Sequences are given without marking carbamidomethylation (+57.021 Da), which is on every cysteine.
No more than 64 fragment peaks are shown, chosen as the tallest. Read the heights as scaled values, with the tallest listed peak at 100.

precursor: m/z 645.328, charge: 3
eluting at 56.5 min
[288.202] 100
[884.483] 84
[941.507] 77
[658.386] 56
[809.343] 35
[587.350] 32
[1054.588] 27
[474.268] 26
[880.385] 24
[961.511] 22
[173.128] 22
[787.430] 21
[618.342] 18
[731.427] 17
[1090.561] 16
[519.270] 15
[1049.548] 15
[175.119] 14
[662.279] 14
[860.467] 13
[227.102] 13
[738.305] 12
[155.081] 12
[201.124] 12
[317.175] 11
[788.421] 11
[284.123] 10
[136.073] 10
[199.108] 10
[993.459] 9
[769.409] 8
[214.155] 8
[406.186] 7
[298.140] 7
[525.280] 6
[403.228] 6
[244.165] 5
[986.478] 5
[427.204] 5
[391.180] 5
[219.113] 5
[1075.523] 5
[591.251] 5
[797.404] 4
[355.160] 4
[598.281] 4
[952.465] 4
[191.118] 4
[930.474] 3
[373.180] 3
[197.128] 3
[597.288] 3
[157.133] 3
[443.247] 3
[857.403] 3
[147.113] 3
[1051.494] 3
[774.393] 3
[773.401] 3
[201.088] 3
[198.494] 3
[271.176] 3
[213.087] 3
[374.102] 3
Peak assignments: {"155.08": "int GP", "175.12": "y1", "191.12": "a2", "199.11": "int PE-CO", "201.09": "int EA", "219.11": "b2", "227.10": "int PE", "271.18": "y2-NH3", "284.12": "int GPE", "288.20": "y2", "298.14": "int PEA", "355.16": "int GPEA", "403.23": "y3", "474.27": "y4", "587.35": "y5", "597.29": "int PEALAD", "658.39": "y6", "738.31": "b6", "787.43": "y7", "809.34": "b7", "880.39": "b8", "884.48": "y8", "941.51": "y9", "1054.59": "y10"}
Leading candidate: FAKEDM(+15.99)AALGPEALADLR, almost certain, 99%
Calculated monoisotopic mass: 1932.9615 Da
Matched intensity: 65%
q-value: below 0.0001
Taxon: Sordaria macrospora
Neutral mass: 1932.962 Da
Order taken from the database: F1-A2, K3-M6

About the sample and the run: Sample species: Sordaria macrospora. Recorded for this sample: strain: R19027 (wild type); genotype: wild type; genome: PRJNA391581; material: mycelium; time: 7 days; medium: BMM liquid medium; method: trypsin digestion, pH 8. The digestion used trypsin.